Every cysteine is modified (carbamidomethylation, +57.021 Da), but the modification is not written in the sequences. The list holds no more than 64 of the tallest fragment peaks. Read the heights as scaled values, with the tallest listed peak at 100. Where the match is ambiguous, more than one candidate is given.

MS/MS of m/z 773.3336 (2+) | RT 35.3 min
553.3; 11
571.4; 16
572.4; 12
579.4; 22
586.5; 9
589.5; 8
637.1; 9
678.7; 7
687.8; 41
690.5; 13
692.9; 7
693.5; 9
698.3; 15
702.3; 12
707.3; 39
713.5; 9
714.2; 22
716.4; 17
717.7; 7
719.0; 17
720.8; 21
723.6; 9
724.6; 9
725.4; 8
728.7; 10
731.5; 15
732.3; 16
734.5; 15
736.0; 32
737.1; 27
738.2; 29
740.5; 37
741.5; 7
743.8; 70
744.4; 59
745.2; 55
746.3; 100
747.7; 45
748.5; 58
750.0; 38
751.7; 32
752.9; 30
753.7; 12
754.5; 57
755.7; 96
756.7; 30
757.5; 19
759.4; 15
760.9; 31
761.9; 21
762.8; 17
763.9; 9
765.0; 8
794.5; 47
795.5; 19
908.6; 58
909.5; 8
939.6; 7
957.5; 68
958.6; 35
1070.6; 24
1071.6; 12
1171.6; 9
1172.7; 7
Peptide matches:
* GDTTTLYSQGGHGHD | 0.99
Monoisotopic mass: 1544.6492 Da
Explained intensity: 23%
Bonds covered: 8 of 14
Protein match: Latent-transforming growth factor beta-binding protein 2 (LTBP2, Q14767)
Protein positions: 376-390
Taxon: Homo sapiens
Cleavage: one end was not made by the enzyme
Order not fixed by the main ion series: G1-D2, G10-D15
Assigned peaks: 571.4 -> b6-H2O, 579.4 -> y6, 586.5 -> y11++, 589.5 -> b6, 637.1 -> y12++, 687.8 -> y13++, 707.3 -> y7, 734.5 -> b7-H2O, 794.5 -> y8, 795.5 -> y8 iso1, 957.5 -> y9, 958.6 -> y9 iso1, 1070.6 -> y10, 1071.6 -> y10 iso1, 1171.6 -> y11, 1172.7 -> y11 iso1

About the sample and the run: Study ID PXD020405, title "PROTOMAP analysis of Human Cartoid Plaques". In terms of species, the sample is from Homo sapiens. Recorded for this sample: material: carotid atherosclerotic plaque tissue; clinical group: carotid atherosclerosis; method: SDS-PAGE in-gel tryptic digest, label-free LC-MS/MS; fraction: gel band 1. The digesting enzyme was trypsin. Acquired with CID fragmentation. Fragment masses are of low resolution, good to about 0.5 m/z.